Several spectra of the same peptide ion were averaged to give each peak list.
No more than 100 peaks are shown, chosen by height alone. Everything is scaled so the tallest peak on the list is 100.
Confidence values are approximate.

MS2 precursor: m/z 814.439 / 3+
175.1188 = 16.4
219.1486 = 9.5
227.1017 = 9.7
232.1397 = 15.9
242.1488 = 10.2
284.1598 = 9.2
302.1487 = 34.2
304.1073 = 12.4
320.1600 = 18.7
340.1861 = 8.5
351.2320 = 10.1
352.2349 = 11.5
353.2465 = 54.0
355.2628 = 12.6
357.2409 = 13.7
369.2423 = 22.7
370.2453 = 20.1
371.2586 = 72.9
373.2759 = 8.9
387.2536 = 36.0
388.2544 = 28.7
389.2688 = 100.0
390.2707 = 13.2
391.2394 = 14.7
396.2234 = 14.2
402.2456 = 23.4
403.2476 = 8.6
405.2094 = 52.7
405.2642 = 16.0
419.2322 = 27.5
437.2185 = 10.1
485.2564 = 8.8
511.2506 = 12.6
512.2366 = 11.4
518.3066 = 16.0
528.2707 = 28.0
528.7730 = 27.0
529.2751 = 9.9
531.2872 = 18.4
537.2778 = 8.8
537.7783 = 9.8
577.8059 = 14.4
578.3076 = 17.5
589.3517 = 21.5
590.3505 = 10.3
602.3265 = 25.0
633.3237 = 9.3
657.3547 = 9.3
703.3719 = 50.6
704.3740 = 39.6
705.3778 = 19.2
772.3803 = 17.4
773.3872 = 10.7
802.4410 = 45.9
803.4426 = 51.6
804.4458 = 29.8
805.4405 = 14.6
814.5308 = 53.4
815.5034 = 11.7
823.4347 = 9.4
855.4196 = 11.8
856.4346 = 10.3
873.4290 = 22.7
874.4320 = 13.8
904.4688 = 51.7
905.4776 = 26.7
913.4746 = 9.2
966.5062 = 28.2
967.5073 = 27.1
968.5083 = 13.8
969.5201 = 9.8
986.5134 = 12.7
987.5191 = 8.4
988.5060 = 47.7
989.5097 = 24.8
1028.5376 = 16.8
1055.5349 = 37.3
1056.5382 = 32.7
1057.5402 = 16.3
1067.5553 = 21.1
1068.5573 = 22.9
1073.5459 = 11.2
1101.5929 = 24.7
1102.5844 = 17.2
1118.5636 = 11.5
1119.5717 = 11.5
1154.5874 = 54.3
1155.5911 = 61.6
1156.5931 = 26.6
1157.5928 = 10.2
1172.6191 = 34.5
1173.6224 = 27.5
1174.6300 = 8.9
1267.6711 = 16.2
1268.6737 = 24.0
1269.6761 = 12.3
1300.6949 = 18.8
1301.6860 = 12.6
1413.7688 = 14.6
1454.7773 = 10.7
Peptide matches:
  ATFVVDPQGIIQAIE[+57.0215]VTAEGIGR - 99%
Formula: C108H177N29O35; Monoisotopic mass: 2440.2962 Da; Share of listed intensity explained: 34%; Bonds covered: 15 of 22; Order taken from the database: A1-F3, V5-D6, P7-I10, G20-I21
Assigned peaks: y11-NH3 (1155.5911), y7 (703.3719), y9 (988.5060), y8 (802.4410), y7 13C (704.3740), y11 (1172.6191), b3-H2O (302.1487), b4 (419.2322), y11 13C (1173.6224), y11-NH3 13C (1156.5931), y6 (602.3265), y9 13C (989.5097), y10 (1101.5929), y4 (402.2456), y7 13C2 (705.3778), y12 (1300.6949), b3 (320.1600), y5 (531.2872), y11-NH3++ (578.3076), y10 13C (1102.5844), b10 (1028.5376), y1 (175.1188), y2 (232.1397), a4 (391.2394), y13 (1413.7688), y11-H2O++ (577.8059), int(PQGI) (396.2234), y12 13C (1301.6860), y11-NH3 13C2 (1157.5928), b6 (633.3237), y11 13C2 (1174.6300), y4 13C (403.2476)

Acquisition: Species of origin: Escherichia coli. Ion dissociation was performed by HCD.